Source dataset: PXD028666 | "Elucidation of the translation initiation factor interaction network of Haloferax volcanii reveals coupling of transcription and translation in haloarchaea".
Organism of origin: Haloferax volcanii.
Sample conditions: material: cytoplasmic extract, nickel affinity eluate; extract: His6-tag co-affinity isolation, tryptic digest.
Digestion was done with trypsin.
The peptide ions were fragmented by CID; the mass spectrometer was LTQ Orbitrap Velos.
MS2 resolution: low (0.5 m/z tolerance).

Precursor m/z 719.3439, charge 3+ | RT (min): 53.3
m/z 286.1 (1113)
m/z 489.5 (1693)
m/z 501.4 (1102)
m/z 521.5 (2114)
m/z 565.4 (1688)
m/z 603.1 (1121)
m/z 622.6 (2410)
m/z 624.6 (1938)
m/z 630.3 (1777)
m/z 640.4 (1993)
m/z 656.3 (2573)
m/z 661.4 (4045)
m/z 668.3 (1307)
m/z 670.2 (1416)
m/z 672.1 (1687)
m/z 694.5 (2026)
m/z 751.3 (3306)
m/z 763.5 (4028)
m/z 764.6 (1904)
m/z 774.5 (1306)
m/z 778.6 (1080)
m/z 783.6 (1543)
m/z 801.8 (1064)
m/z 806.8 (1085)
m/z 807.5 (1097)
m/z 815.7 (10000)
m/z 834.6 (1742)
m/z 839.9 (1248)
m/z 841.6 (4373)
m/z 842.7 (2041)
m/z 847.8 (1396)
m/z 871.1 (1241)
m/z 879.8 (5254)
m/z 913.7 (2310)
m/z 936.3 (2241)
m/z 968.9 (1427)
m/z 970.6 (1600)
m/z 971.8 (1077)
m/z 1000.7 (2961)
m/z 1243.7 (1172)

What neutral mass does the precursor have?
2155.010 Da, obtained as 3 × (m/z − 1.00728).

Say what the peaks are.
y4 565.4, y5 694.5, y6 841.6, y7 970.6, y8++ 521.5, y10 1243.7, y10++ 622.6, y11++ 672.1, y13++ 751.3, y14++ 815.7, y15++ 879.8, y16++ 936.3, y16+++ 624.6, b3 286.1, b9 913.7, b18+++ 661.4, y17++ or b10 1000.7, y6 isotope 842.7

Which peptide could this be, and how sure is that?
GVEIKESAVSDAEFEDM[Oxidation]KR, high

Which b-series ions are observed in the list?
b3, b9 and b18.

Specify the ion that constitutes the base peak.
The ion y14++ accounts for m/z 815.7: the last 14 residues (ESAVSDAEFEDMKR), charge 2+.

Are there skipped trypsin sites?
Cleavage was missed after K5 and K18, for a total of 2.